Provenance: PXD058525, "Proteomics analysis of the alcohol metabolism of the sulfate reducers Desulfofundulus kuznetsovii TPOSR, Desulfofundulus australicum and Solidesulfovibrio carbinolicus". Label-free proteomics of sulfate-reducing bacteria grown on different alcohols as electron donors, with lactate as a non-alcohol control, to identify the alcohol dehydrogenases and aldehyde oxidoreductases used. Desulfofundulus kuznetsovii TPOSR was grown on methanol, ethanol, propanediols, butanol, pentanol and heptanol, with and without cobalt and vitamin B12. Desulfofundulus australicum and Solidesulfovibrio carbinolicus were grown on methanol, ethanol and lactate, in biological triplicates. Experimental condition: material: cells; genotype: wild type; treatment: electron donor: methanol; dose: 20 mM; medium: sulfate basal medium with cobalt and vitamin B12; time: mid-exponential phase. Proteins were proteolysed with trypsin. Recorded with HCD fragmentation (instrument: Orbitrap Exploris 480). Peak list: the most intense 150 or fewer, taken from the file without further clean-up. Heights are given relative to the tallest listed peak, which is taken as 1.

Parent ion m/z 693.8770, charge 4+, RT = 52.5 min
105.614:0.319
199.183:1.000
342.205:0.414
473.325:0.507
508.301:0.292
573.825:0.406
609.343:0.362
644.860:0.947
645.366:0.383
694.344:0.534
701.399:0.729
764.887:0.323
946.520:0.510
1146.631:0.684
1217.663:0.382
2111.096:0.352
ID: LLDIDQKDEMGILAASLNEMVGKLR [probable, 90%]
Chemical formula: C119H206N32O39S2
Theoretical neutral mass: 2771.4561 Da
Matched intensity: 78%
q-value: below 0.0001
Protein: Chemotaxis protein (C3Y92_12585, A0A4P6HLF4)
Position in protein: 360-384
Order not fixed by the main ion series: L1-D3, I4-I12, S16-L17, N18-V21, G22-R25
Marked peaks:
- a2, 199.183
- y12++, 644.860
- y13++, 701.399
- y10, 1146.631
- y8, 946.520
- y4, 473.325
- b3, 342.205
- y10++, 573.825
- y12++ 13C, 645.366
- y11, 1217.663
- y11++, 609.343